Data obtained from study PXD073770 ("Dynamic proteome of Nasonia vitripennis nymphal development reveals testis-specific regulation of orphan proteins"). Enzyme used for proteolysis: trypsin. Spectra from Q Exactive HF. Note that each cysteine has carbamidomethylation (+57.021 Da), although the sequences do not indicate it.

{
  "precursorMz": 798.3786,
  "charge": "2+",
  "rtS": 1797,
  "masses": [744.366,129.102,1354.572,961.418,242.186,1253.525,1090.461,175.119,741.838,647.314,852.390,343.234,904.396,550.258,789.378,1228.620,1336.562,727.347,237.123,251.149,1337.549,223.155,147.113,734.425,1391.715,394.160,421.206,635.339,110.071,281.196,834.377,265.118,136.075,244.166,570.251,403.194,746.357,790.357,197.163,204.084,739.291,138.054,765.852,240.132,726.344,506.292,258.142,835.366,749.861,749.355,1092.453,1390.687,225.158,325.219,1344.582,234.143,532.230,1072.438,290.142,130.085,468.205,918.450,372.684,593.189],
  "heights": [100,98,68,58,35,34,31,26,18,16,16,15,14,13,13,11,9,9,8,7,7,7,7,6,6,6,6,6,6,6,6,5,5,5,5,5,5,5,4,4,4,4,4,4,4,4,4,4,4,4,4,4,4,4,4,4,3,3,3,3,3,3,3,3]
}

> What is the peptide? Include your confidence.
{"LKTYEGCPPPYDR": "99%"}

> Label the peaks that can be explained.
136.075: immonium Y, 175.119: y1, 225.158: b2-NH3, 237.123: internal TY-CO, 242.186: b2, 265.118: internal TY, 290.142: y2, 325.219: b3-H2O, 343.234: b3, 372.684: y6++, 394.160: internal TYE, 506.292: b4, 550.258: y4, 570.251: internal PPPYD, 635.339: b5, 647.314: y5, 741.838: y12++, 744.366: y6, 789.378: precursor-H2O++, 834.377: b7-H2O, 835.366: b7-NH3, 852.390: b7, 904.396: y7, 961.418: y8, 1090.461: y9, 1253.525: y10, 1336.562: y11-H2O, 1337.549: y11-NH3, 1354.572: y11